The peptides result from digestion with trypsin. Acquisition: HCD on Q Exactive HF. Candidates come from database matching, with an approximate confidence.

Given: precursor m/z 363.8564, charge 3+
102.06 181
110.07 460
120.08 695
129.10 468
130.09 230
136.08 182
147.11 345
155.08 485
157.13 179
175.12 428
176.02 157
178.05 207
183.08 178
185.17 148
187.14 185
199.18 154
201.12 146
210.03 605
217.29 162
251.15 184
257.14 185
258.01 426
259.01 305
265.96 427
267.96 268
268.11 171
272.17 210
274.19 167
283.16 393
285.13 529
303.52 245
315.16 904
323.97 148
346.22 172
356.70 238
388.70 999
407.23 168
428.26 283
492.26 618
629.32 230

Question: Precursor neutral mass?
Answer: 1088.547 Da = 3 × (m/z − 1.00728).

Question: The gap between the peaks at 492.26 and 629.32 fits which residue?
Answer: That is a gap of 137.06, so it matches histidine (H) (residue mass 137.06).

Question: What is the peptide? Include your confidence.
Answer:
1. EAIFHAM(ox)VR	0.99

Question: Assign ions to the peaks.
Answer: y6++ at 388.70 | y5++ at 315.16 | imm F at 120.08 | y4 at 492.26 | imm H at 110.07 | y1 at 175.12 | y5-CH4SO++ at 283.16 | y4-CH4SO at 428.26 | y6-CH4SO++ at 356.70 | y5 at 629.32 | a1 at 102.06 | b2-H2O at 183.08 | y2 at 274.19

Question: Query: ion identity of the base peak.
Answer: m/z: 388.70 | Ion: y6++ | Description: the last 6 residues (FHAMVR), charge 2+

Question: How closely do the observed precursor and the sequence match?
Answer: The m/z calculates to 363.8552, so the error is +3.4 ppm.